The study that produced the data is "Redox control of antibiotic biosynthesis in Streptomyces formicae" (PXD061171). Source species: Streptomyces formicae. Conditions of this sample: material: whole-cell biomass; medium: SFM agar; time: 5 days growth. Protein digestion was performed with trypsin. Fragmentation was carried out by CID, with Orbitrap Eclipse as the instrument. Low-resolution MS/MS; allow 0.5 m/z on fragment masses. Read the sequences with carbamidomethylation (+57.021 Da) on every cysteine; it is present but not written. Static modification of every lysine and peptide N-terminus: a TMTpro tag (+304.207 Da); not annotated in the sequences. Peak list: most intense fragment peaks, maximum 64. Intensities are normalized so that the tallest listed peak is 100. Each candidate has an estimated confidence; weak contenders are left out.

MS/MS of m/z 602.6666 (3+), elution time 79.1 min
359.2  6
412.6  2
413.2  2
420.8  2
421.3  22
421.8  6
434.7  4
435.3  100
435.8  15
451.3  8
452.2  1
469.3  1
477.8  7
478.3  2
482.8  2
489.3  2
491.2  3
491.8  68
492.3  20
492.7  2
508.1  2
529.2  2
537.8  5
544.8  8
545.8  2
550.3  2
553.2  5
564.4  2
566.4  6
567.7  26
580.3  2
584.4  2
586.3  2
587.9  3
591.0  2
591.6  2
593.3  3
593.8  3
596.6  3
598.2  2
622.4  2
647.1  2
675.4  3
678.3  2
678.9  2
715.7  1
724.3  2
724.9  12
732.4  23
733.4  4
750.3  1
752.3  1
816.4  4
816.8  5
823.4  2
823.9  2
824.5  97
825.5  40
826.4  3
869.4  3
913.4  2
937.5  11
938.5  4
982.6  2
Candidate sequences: {"VVTAGHLPEFFER": 0.99}
Mods: only the fixed ones
Formula: C78[13C]7H129N19[15N]2O22
Precursor error: -0.9 ppm
Share of listed intensity explained: 64%
Bond coverage: 6 of 12
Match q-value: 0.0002
Protein's organism: Streptomyces formicae
Order taken from the database: V1-A4, P8-E9, F11-R13
Fragment annotation: y3 451.3, y4 598.2, y6 824.5, y7 937.5, y8²⁺ 537.8, y9²⁺ 566.4, b4 675.4, b5 732.4, b6 869.4, b6²⁺ 435.3, b7²⁺ 491.8, y4-H2O 580.3, y3 isotope 452.2, b5 isotope 733.4, y6 isotope 825.5, y7 isotope 938.5